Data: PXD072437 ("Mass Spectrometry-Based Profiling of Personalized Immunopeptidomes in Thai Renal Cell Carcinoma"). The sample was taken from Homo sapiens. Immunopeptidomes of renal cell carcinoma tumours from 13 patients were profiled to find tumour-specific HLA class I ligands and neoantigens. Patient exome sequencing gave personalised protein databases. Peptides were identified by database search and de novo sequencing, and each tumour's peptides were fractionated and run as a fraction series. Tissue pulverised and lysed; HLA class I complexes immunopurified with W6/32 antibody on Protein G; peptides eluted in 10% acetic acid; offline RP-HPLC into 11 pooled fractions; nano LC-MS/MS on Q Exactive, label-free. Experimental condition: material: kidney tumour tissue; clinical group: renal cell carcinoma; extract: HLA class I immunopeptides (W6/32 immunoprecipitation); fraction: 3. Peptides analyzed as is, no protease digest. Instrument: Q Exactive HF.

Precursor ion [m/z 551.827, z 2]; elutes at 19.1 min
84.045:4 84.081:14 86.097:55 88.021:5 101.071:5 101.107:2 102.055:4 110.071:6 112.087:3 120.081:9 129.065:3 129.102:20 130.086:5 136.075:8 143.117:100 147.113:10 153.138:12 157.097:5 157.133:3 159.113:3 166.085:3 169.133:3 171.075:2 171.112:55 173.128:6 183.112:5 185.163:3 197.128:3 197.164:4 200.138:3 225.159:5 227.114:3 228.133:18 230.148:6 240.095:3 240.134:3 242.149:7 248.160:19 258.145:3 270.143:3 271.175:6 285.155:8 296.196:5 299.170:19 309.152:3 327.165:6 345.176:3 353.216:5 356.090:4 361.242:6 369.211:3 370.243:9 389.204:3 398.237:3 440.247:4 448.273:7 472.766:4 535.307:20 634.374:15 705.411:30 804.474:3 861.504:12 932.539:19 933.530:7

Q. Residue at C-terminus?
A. Lysine, i.e. K.

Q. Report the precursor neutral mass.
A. That works out to 1101.639 Da: (m/z − 1.00728) × 2.

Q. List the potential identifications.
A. GIAGVAVSSITK
Confidence: 99%

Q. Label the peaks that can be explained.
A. 84.081 is immonium K-NH3 | 86.097 is immonium L/I | 101.071 is internal AG-CO | 101.107 is immonium K | 129.065 is internal AG | 129.102 is y1-H2O | 130.086 is y1-NH3 | 143.117 is a2 | 147.113 is y1 | 157.097 is internal GV | 171.112 is b2 | 228.133 is internal AGV | 230.148 is y2-H2O | 240.134 is internal AVS-H2O | 242.149 is b3 | 248.160 is y2 | 258.145 is internal AVS | 271.175 is a4 | 299.170 is b4 | 345.176 is internal AVSS | 361.242 is y3 | 370.243 is a5 | 389.204 is internal SSIT | 398.237 is b5 | 448.273 is y4 | 535.307 is y5 | 634.374 is y6 | 705.411 is y7 | 804.474 is y8 | 861.504 is y9 | 932.539 is y10 | 933.530 is y10+i

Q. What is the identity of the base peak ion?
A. Ion: a2. m/z: 143.117. Corresponds to the first 2 residues (GI), charge 1+, minus CO.

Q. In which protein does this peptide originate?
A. 3'-5' exoribonuclease HELZ2 (HELZ2, Q9BYK8), residues 2786 to 2797.

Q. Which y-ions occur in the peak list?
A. y1, y2, y3, y4, y5, y6, y7, y8, y9 and y10.